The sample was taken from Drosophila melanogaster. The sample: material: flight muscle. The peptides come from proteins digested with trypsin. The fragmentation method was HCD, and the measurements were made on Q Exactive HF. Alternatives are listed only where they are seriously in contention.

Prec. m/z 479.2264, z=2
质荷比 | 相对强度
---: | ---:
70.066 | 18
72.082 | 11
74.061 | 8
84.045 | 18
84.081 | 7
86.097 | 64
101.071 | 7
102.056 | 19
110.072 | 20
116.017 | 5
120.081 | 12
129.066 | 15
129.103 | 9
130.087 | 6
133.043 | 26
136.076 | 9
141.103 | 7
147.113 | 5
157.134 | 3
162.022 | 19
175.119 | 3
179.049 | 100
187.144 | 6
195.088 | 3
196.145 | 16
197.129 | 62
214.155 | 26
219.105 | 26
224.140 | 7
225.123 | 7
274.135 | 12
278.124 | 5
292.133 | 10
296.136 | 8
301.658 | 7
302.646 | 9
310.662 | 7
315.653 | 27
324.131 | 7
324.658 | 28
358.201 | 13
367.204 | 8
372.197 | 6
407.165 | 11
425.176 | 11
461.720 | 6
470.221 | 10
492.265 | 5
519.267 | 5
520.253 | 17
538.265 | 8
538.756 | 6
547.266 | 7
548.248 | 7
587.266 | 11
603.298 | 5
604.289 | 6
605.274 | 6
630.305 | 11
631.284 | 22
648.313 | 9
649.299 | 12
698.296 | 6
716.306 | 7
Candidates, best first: {"QIEGHTIC[Carbamidomethyl]": "98%"}
Modifications: carbamidomethylation on C8
Peptide ends: one end was not made by the enzyme
Peaks accounted for: 74.061: immonium T, 84.045: immonium E-18, 86.097: immonium L/I, 101.071: a1, 102.056: immonium E, 110.072: immonium H, 133.043: immonium C(cam), 179.049: y1, 214.155: a2, 224.140: b2-18, 225.123: b2-17, 274.135: b5-18^2, 278.124: int GHT-18, 292.133: y2, 296.136: int GHT, 324.131: int EGH, 324.658: b6-18^2, 425.176: int EGHT, 470.221: parent-18^2, 547.266: b5-18, 548.248: b5-17, 587.266: y5, 648.313: b6-18, 649.299: b6-17, 698.296: y6-18, 716.306: y6